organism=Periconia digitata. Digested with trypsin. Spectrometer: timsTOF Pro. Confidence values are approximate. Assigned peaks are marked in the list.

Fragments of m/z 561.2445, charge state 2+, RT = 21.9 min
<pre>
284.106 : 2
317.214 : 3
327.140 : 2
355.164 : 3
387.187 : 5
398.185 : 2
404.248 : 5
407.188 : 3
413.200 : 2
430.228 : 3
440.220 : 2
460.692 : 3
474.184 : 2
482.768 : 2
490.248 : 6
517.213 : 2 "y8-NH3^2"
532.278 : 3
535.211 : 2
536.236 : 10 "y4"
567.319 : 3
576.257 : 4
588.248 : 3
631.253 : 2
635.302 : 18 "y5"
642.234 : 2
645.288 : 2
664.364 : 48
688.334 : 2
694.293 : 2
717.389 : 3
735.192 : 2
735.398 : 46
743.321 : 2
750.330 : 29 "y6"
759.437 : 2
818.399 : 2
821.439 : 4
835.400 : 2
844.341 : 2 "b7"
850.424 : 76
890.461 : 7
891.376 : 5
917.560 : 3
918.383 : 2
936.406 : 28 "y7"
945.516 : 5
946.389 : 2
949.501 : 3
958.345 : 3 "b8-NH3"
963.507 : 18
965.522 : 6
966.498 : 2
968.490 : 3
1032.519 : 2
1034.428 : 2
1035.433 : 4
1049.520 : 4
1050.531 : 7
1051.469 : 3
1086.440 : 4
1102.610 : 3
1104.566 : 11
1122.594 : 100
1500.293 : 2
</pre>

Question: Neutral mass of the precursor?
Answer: Using (m/z − 1.00728) × 2, the mass is 1120.474 Da.

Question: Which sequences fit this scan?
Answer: ANWDVEEMK (99%)

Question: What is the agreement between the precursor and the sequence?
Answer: The calculated m/z equals 561.2502; accordingly, the error equals -10.2 ppm.

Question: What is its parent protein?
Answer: NAD(P)-binding protein (PDIGIT_LOCUS2719, A0A9W4XR56), residues 266 to 274.

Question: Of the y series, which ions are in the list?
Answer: y4, y5, y6 and y7.